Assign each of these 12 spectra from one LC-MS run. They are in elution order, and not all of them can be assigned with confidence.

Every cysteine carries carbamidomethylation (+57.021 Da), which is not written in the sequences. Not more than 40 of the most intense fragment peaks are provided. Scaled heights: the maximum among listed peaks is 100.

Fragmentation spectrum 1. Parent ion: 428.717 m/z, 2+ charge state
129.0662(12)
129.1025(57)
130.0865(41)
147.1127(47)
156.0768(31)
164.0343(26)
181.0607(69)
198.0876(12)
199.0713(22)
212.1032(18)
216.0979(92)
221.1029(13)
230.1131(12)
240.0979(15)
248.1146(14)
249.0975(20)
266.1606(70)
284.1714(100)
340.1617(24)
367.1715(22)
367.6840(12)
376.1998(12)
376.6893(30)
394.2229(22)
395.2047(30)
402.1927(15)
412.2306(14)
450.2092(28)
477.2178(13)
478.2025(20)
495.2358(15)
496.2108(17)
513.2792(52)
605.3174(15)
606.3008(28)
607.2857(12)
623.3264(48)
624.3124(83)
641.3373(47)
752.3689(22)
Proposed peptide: SQQTQHK
Estimated confidence: 0.99
Modified residues: none | Elemental formula: C34H57N13O13 | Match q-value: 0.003
Explained peaks:
ion	m/z
y2	284.1714
b2	216.0979
y5-NH3	624.3124
y2-H2O	266.1606
y1-H2O	129.1025
y4	513.2792
y5-H2O	623.3264
y5	641.3373
y1	147.1127
y1-NH3	130.0865
y6-NH3++	376.6893
y3-NH3	395.2047
internal TQH	367.1715
b2-NH3	199.0713
y6-NH3	752.3689
y3-H2O	394.2229
internal QT-H2O	212.1032
y3	412.2306
y6-H2O++	376.1998
b2-H2O	198.0876
internal QT	230.1131

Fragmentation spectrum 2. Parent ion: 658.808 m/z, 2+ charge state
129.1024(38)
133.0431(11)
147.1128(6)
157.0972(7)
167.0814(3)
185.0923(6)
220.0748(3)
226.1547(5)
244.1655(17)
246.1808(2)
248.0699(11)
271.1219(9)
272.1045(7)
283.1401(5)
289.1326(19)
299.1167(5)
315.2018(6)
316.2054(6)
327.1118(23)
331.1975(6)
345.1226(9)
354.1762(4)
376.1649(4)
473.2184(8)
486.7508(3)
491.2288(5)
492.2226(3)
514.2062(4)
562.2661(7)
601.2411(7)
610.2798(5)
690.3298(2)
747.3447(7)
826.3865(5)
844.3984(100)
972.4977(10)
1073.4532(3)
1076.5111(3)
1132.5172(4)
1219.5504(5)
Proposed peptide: PSCKPGQACSPK
Estimated confidence: 0.99
Modified residues: only the fixed ones | Elemental formula: C53H89N17O18S2 | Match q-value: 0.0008 | Species: Mus musculus
Explained peaks:
ion	m/z
y8	844.3984
y1-H2O	129.1024
b3-H2O	327.1118
internal CK	289.1326
y2	244.1655
imm. C(cam)	133.0431
internal SC	248.0699
y9	972.4977
b3	345.1226
b4	473.2184
y7	747.3447
internal PGQACS	601.2411
a2	157.0972
y5	562.2661
y1	147.1128
y3	331.1975
b2	185.0923
b8	826.3865
y4	491.2288
y11	1219.5504
y11++	610.2798
internal PGQ	283.1401
y2-H2O	226.1547
internal PGQA	354.1762
y10	1132.5172
internal PGQAC	514.2062
internal SCK	376.1649
y9++	486.7508
b10	1073.4532
internal SC-CO	220.0748
b2-H2O	167.0814
y6	690.3298

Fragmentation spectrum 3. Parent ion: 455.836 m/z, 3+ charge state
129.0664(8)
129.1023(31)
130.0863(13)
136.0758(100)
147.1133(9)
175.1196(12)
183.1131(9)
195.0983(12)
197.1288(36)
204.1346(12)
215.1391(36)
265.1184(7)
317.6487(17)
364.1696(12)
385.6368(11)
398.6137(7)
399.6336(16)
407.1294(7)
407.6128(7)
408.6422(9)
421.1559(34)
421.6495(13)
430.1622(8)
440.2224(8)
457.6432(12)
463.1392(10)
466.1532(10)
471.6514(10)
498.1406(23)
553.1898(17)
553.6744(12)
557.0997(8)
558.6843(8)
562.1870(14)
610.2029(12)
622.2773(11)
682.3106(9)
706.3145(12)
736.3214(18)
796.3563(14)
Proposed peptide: ELYEENDACGK + a calcium ion in place of two protons (+37.947 Da) (site open)
Estimated confidence: 0.40
Explained peaks:
ion	m/z
imm. Y	136.0758
a2	215.1391
y1-H2O	129.1023
y9-H2O++	553.1898
y9++	562.1870
y1-NH3	130.0863
y3	364.1696
y2	204.1346
y9-NH3++	553.6744
y8-H2O++	471.6514
y1	147.1133

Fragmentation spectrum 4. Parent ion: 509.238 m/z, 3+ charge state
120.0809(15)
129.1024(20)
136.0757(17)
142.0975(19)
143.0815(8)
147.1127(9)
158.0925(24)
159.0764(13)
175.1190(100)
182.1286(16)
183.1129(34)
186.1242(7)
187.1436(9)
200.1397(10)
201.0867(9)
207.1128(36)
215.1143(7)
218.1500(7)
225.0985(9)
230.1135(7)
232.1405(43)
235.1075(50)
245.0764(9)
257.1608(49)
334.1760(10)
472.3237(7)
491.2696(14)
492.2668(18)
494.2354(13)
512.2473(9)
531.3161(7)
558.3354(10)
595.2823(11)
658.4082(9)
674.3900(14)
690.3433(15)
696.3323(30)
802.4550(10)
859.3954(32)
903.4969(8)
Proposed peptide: QVSGASHYTTFDGR
Estimated confidence: 0.90
Modified residues: none | Elemental formula: C65H96N20O23 | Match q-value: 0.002 | Species: Mus musculus
Explained peaks:
ion	m/z
y1	175.1190
y2	232.1405
y7	859.3954
y6	696.3323
y1-NH3	158.0925
imm. Y	136.0757
imm. F	120.0809
internal AS	159.0764
y4	494.2354
y5	595.2823
a2	200.1397
b6-H2O	512.2473
internal SH	225.0985
y2-NH3	215.1143

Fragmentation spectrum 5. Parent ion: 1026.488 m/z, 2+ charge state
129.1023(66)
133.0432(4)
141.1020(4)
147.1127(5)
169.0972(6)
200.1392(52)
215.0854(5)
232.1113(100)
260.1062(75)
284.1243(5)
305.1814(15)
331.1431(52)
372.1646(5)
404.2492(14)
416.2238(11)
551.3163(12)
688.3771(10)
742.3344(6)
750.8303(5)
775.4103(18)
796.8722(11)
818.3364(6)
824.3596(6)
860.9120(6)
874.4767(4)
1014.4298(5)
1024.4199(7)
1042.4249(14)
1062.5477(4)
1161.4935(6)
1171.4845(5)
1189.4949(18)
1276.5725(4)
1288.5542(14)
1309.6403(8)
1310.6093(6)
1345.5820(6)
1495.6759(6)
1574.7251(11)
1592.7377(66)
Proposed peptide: CVAKPGESCSTVSHFVGTK selected as M+1
Estimated confidence: 0.99
Modified residues: only the fixed ones | Elemental formula: C86H139N25O29S2 | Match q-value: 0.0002 | Species: Mus musculus
Explained peaks:
ion	m/z
a2	232.1113
b2	260.1062
y1-H2O	129.1023
y15	1592.7377
internal AK	200.1392
b3	331.1431
y7	775.4103
y3	305.1814
y4	404.2492
y5	551.3163
y15-H2O	1574.7251
y15++	796.8722
y6	688.3771
b15++	824.3596
y16++	860.9120
b13-H2O	1345.5820
y14	1495.6759
y1	147.1127
internal PGE	284.1243
b14++	750.8303
internal SHF	372.1646
a1	133.0432
b12	1276.5725
y10	1062.5477
y8	874.4767

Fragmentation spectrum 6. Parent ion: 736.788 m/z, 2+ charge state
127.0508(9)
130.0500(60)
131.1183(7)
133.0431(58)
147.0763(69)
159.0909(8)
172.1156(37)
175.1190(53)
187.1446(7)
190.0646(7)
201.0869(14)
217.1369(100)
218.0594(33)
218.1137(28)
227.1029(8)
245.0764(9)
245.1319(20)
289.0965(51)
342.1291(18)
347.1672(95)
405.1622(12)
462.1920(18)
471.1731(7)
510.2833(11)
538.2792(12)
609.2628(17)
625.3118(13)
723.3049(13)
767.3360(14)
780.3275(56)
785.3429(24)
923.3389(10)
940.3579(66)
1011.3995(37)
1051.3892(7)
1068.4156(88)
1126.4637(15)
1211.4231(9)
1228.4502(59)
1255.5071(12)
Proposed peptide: MLCGACGNFDGDR
Estimated confidence: 0.99
Modified residues: only the fixed ones | Elemental formula: C57H89N19O21S3 | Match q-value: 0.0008 | Species: Mus musculus
Explained peaks:
ion	m/z
a2	217.1369
y3	347.1672
y10	1068.4156
y8	940.3579
y11	1228.4502
imm. C(cam)	133.0431
y7	780.3275
y1	175.1190
internal CGA	289.0965
internal CG	218.0594
b2	245.1319
y5	609.2628
y6	723.3049
b3	405.1622
y8-NH3	923.3389
y11-NH3	1211.4231
y10-NH3	1051.3892
internal CG-CO	190.0646

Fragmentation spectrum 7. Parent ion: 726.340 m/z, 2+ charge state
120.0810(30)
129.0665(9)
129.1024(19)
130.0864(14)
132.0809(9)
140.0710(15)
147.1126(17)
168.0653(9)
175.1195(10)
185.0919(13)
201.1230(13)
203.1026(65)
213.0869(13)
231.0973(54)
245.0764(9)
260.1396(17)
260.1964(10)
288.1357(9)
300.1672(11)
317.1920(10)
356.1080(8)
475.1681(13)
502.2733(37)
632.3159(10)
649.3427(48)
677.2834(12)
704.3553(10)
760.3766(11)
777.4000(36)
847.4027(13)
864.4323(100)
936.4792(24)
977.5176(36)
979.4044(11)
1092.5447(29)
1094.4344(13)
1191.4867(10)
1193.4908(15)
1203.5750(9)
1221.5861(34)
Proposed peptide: TEEDLSQFGQQR[Methyl]
Estimated confidence: 0.60
Explained peaks:
ion	m/z
y7	864.4323
a2	203.1026
b2	231.0973
y5	649.3427
y4	502.2733
y6	777.4000
y8	977.5176
y10	1221.5861
imm. F	120.0810
y9	1092.5447
internal LS	201.1230
y7-NH3	847.4027
b2-H2O	213.0869
b4	475.1681
y6-NH3	760.3766
y2-NH3	300.1672
y5-NH3	632.3159
y2	317.1920
internal ED	245.0764
y10-H2O	1203.5750

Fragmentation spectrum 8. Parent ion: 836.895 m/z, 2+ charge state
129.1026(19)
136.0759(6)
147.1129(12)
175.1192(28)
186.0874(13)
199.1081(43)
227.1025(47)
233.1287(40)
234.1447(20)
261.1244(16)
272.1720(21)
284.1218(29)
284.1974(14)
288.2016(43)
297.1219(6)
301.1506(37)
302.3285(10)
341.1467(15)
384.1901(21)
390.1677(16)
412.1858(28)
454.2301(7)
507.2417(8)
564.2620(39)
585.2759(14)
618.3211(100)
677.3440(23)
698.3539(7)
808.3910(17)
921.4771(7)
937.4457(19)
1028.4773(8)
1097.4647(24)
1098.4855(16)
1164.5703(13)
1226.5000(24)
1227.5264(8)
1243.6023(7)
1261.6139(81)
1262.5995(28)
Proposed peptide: PEGQPGGELMLGGTDSK
Estimated confidence: 0.99
Modified residues: none | Elemental formula: C69H113N19O27S | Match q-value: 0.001
Explained peaks:
ion	m/z
y13	1261.6139
b2	227.1025
a2	199.1081
y6	564.2620
b3	284.1218
b4	412.1858
y7	677.3440
a4	384.1901
y2	234.1447
y1-H2O	129.1026
y8	808.3910
internal PGGE	341.1467
y12	1164.5703
internal GQ	186.0874
y1	147.1129
y5	507.2417
internal PGGEL	454.2301
y9	921.4771
y13-H2O	1243.6023

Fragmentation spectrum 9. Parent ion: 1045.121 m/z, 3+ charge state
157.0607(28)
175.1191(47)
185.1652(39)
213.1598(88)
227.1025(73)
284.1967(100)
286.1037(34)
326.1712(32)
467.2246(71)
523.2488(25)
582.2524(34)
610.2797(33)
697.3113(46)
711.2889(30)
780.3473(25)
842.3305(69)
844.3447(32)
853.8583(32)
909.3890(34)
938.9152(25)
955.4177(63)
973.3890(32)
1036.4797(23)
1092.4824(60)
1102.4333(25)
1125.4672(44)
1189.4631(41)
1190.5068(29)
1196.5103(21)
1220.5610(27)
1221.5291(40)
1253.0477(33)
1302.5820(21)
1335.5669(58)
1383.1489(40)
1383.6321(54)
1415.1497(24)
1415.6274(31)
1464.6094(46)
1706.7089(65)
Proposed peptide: SSEPEVFVRPQ[Deamidated]DSIGDEASEEM[Oxidation]SSSSSSR
Estimated confidence: 0.80
Not ruled out: SSEPEVFVRPQDSIGDEASEEM[Oxidation]SSSSSSR selected as M+1 0.10
The extra dalton could be deamidation or an isotope peak.
Species: Mus musculus
Explained peaks (best match):
ion	m/z
y1	175.1191
y7	697.3113
y11-CH4SO	1125.4672
y11	1189.4631
b3-H2O	286.1037
y9-CH4SO	909.3890
y6	610.2797
y23++	1253.0477
internal PEV	326.1712
y8	844.3447
y9	973.3890
y26++	1415.6274
b2-H2O	157.0607
y10	1102.4333
y5	523.2488
y8-CH4SO	780.3473
y12-CH4SO	1196.5103
y24++	1302.5820

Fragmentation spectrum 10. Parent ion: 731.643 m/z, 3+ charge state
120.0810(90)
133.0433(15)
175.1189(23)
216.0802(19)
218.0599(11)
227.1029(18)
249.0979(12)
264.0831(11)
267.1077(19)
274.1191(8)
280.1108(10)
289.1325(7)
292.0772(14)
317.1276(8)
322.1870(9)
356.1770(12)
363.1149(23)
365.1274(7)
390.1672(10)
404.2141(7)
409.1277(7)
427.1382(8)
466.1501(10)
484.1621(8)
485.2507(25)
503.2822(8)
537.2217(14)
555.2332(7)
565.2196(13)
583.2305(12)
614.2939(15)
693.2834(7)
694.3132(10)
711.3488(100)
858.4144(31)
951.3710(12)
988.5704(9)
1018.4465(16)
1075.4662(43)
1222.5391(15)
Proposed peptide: EHCGVQNGSFGCFPEYFR selected as M+2
Estimated confidence: 0.98
Modified residues: only the fixed ones | Elemental formula: C96H131N27O29S2 | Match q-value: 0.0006 | Species: Mus musculus
Explained peaks:
ion	m/z
y5	711.3488
imm. F	120.0810
y8	1075.4662
y6	858.4144
y3	485.2507
y1	175.1189
b2	267.1077
internal PE	227.1029
y7	1018.4465
y4	614.2939
imm. C(cam)	133.0433
y9	1222.5391
b5-H2O	565.2196
b5	583.2305
y5++	356.1770
b9-H2O	951.3710
b2-H2O	249.0979
internal CG	218.0599
y5-NH3	694.3132
b4-H2O	466.1501
internal PEY	390.1672
y2	322.1870
internal CGV	317.1276
b3	427.1382
b4	484.1621
b6-H2O	693.2834
b3-H2O	409.1277
a5	555.2332
internal FGC	365.1274

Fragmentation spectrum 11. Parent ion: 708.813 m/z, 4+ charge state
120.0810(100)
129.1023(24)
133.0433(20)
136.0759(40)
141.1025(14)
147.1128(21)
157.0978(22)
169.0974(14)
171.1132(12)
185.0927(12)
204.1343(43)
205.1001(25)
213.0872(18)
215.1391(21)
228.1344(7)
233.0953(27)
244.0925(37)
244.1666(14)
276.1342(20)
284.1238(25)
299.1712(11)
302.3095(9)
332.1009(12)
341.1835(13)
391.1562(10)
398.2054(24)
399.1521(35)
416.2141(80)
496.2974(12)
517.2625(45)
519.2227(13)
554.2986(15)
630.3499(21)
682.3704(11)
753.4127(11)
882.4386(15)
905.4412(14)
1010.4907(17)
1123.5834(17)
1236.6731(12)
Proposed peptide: FQDQVSGLCGNYNGDPADDFLTPDGK selected as M+2
Estimated confidence: 0.80
Not ruled out: FQDQVSGLCGNYN[Deamidated]GDPADDFLTPDGK selected as M+1 0.05
The extra dalton could be deamidation or an isotope peak.
Species: Mus musculus
Explained peaks (best match):
ion	m/z
imm. F	120.0810
y4	416.2141
y5	517.2625
y2	204.1343
imm. Y	136.0759
internal QD	244.0925
internal DPAD	399.1521
internal DPA	284.1238
y1-H2O	129.1023
y4-H2O	398.2054
y1	147.1128
internal LT	215.1391
y6	630.3499
b2	276.1342
imm. C(cam)	133.0433
internal DP	213.0872
internal PA	169.0974
internal PA-CO	141.1025
b4	519.2227
internal DP-CO	185.0927
internal GL	171.1132
internal CGN	332.1009
internal QV	228.1344

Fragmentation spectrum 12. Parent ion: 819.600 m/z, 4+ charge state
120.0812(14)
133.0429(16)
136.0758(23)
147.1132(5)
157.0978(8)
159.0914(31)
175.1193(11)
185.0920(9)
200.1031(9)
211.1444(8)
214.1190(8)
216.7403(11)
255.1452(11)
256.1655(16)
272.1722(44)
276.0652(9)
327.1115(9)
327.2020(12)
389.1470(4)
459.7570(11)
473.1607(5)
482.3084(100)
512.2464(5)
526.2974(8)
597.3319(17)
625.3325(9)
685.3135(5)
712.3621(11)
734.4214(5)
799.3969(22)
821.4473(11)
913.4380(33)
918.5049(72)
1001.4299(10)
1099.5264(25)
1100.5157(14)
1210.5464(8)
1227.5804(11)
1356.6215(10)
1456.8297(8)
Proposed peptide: VNDQDLLCDDGCYGN[Deamidated]CPSCIPSQAQLFK
Estimated confidence: 0.40
Not ruled out: VNDQDLLCDDGCYGNCPSCIPSQAQLFK selected as M+1 0.15
The extra dalton could be deamidation or an isotope peak.
Explained peaks (best match):
ion	m/z
y8	918.5049
imm. Y	136.0758
imm. C(cam)	133.0429
imm. F	120.0812
y7	821.4473
y8++	459.7570
internal PSQAQL	625.3325
b2	214.1190
internal NDQD	473.1607
y1	147.1132
b6	685.3135
internal PSQAQ	512.2464
y6	734.4214
internal LCD	389.1470

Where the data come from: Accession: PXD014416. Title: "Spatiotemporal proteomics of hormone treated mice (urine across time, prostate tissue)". Taxonomy: Mus musculus. The sample: material: prostate; treatment: untreated; time: 8 weeks. Digested with trypsin. How were the spectra acquired? On Q Exactive, using HCD.